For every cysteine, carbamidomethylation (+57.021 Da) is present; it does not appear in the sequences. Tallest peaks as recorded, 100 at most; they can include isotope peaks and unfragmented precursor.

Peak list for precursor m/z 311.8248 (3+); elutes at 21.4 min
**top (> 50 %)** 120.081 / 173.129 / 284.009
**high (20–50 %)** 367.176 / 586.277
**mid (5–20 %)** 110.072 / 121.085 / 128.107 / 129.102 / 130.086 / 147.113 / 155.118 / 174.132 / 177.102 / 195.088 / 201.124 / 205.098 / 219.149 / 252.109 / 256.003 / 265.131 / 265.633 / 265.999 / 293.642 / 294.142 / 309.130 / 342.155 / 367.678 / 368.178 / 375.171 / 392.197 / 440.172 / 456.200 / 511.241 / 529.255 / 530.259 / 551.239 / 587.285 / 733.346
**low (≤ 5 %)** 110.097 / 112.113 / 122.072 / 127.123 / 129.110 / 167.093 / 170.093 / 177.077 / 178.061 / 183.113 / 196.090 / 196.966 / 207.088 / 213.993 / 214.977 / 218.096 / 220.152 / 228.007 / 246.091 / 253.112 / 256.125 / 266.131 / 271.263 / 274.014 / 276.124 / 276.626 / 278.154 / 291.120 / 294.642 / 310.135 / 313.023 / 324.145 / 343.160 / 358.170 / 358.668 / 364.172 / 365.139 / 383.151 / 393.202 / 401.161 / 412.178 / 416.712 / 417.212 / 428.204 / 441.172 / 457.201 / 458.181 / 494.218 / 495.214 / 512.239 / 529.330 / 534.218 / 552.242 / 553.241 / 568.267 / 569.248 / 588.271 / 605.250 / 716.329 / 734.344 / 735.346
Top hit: TVFGHNMK
Estimated probability: 99%
Next best: -
Elemental formula: C41H64N12O11S; Calculated monoisotopic mass: 932.4538 Da; Mass error: -1.3 ppm; Bond coverage: 7 of 7; Observed mass: 932.453 Da; Residues the ladder does not order: none
Identified fragments: imm(H) = 110.072 | imm(F) = 120.081 | imm(F)+i = 121.085 | y1-18 = 129.102 | y1-17 = 130.086 | y1 = 147.113 | int. GH-28 = 167.093 | a2 = 173.129 | a2+i = 174.132 | int. FG-28 = 177.102 | b2-18 = 183.113 | int. GH = 195.088 | int. GH+i = 196.090 | b2 = 201.124 | int. FG = 205.098 | int. NM-28 = 218.096 | int. NM = 246.091 | int. HN = 252.109 | int. HN+i = 253.112 | y4^2 = 265.131 | y4^2+i = 265.633 | y2 = 278.154 | y5^2 = 293.642 | y5^2+i = 294.142 | y5^2+2i = 294.642 | int. GHN = 309.130 | int. GHN+i = 310.135 | int. FGH = 342.155 | int. FGH+i = 343.160 | y6^2 = 367.176 | y6^2+i = 367.678 | y6^2+2i = 368.178 | y3-17 = 375.171 | int. HNM = 383.151 | y3 = 392.197 | y3+i = 393.202 | y7^2 = 416.712 | y7^2+i = 417.212 | int. GHNM = 440.172 | int. GHNM+i = 441.172 | int. FGHN = 456.200 | int. FGHN+i = 457.201 | y4-18 = 511.241 | y4 = 529.255 | y4+i = 530.259 | y5-17 = 569.248 | y5 = 586.277 | y5+i = 587.285 | y6 = 733.346 | y6+i = 734.344 | y6+2i = 735.346

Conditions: organism=Homo sapiens. Fragmentation method: HCD.